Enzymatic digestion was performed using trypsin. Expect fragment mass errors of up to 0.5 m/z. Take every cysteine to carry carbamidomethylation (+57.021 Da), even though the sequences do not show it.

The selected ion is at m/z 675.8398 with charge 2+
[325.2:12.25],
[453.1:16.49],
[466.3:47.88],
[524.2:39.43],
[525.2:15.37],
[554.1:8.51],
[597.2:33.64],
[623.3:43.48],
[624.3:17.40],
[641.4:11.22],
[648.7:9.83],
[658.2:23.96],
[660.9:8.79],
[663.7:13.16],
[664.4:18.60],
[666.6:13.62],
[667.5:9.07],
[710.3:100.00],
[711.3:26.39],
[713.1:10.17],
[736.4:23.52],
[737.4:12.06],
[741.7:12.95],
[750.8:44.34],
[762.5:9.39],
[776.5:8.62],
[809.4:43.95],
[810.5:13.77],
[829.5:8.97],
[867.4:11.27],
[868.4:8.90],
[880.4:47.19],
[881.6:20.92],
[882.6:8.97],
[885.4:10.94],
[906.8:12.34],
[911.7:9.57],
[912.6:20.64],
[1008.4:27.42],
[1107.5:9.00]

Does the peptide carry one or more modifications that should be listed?
No, nothing to report.

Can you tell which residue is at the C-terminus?
K (lysine).

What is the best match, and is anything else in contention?
#1 ENVQAVLMGFDK: 99%

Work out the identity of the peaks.
y6+	710.3
y4+	466.3
y8+	880.4
y7+	809.4
b6-H2O+	623.3
b5-H2O+	524.2
y5+	597.2
y9+	1008.4
y6+ isotope	711.3
b7-H2O+	736.4
y8+ isotope	881.6
b4-H2O+	453.1
y7+ isotope	810.5
b3-H2O+	325.2
b8-H2O+	867.4
b6+	641.4
b8+	885.4
y10+	1107.5

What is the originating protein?
Phosphoglycolate phosphatase (CGI_10000993, K1PLM9), residues 193 to 204 (shared; other genes: 1).

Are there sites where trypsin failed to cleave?
Count: 0.

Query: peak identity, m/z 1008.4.
You are looking at y9+ at m/z 1008.4, which corresponds to the last 9 residues (QAVLMGFDK), charge 1+.